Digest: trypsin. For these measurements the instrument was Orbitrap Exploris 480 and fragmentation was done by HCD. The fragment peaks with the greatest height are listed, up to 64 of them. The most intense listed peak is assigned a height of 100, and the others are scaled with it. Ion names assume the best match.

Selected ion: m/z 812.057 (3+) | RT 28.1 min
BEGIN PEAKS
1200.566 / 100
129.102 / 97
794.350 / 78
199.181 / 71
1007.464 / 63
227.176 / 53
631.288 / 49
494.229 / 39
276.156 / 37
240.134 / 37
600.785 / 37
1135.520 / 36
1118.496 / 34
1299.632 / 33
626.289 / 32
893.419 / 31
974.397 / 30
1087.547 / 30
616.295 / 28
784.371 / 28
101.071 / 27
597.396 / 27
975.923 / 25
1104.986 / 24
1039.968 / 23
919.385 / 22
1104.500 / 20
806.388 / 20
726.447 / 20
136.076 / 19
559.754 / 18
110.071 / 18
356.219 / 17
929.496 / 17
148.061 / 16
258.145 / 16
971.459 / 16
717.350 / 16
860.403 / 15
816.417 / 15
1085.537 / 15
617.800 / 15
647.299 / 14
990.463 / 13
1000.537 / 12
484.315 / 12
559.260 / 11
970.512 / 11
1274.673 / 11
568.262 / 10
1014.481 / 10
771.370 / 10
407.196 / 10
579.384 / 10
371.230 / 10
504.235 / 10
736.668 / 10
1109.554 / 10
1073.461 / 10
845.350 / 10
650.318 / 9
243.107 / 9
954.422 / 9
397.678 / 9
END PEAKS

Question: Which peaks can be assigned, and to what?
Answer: 101.071 [immonium Q] | 110.071 [immonium H] | 136.076 [immonium Y] | 148.061 [y1] | 199.181 [a2] | 227.176 [b2] | 243.107 [internal QN] | 258.145 [y2-H2O] | 276.156 [y2] | 356.219 [b3] | 371.230 [internal LEK] | 397.678 [y6^2] | 407.196 [y3] | 484.315 [b4] | 494.229 [y4] | 504.235 [y8^2] | 559.260 [y9-H2O^2] | 559.754 [y9-NH3^2] | 568.262 [y9^2] | 579.384 [b5-H2O] | 597.396 [b5] | 600.785 [b10^2] | 617.800 [y10^2] | 631.288 [y5] | 650.318 [b11^2] | 726.447 [b6] | 736.668 [y18^3] | 771.370 [b13^2] | 794.350 [y6] | 893.419 [y7] | 919.385 [y15^2] | 970.512 [b8] | 975.923 [y16^2] | 1007.464 [y8] | 1014.481 [b17^2] | 1039.968 [y17^2] | 1085.537 [b9] | 1104.500 [y18^2] | 1118.496 [y9-NH3] | 1135.520 [y9] | 1200.566 [b10] | 1299.632 [b11]

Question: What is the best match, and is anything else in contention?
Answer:
* LLEKLEEDDDVQNVYHSMKE (firm, 99%)